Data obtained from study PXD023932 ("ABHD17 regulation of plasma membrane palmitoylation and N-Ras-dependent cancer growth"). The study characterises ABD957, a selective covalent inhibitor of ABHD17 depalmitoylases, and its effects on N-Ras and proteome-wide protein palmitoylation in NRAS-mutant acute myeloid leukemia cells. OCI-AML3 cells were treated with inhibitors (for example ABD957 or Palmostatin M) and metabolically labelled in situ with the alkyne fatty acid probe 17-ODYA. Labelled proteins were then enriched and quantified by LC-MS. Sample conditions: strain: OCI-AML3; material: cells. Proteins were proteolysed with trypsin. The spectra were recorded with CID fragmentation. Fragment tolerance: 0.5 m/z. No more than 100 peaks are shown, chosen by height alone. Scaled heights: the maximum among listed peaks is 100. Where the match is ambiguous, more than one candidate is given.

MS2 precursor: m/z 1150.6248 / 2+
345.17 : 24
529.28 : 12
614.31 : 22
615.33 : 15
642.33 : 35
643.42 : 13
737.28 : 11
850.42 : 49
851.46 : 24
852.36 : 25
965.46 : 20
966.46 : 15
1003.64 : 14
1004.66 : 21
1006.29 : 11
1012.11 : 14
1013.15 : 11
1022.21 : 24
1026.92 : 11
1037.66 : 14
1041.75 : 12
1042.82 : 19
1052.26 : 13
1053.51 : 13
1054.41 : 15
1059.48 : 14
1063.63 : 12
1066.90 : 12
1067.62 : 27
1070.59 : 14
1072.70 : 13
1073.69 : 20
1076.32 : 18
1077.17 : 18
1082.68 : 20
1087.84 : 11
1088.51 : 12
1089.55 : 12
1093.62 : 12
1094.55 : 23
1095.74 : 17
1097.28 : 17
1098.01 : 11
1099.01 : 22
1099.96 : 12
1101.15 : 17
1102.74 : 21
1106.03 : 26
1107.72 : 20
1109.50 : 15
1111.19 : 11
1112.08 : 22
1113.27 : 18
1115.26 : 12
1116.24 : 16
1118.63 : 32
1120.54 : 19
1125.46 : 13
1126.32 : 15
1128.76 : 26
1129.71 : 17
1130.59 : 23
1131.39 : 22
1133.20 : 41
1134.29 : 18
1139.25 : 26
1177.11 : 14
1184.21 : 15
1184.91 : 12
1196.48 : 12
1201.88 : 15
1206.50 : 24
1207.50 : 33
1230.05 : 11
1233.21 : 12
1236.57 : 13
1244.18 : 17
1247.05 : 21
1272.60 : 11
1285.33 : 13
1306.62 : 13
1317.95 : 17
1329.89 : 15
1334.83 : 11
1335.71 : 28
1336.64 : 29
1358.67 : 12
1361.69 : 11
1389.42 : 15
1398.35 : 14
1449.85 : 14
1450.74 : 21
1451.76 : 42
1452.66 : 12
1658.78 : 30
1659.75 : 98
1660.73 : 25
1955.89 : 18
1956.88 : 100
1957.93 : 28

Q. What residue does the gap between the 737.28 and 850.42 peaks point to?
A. The gap comes to 113.14. The residue that fits is leucine or isoleucine (L/I), residue mass 113.08.

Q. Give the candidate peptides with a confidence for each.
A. [TMT6plex]-DPSLPLLELQDIMTSVSGR
Conf.: 99%
Also possible: none in contention

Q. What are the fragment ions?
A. 737.28: y7, 850.42: y8, 1206.50: y11, 1658.78: y15, 1955.89: y18, 345.17: b1, 529.28: b3, 642.33: b4, 852.36: b6, 1094.55: b8, 1207.50: b9, 1335.71: b10, 1450.74: b11, 614.31: a4, 965.46: y9 or b7, 643.42: b4 M+1, 851.46: y8 M+1, 1095.74: b8 M+1, 1336.64: b10 M+1

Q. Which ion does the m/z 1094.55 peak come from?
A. The peak at m/z 1094.55 belongs to b8, i.e. the first 8 residues (DPSLPLLE), charge 1+.

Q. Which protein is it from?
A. Acetyl-CoA carboxylase 1 (ACACA, Q13085), residues 891 to 909.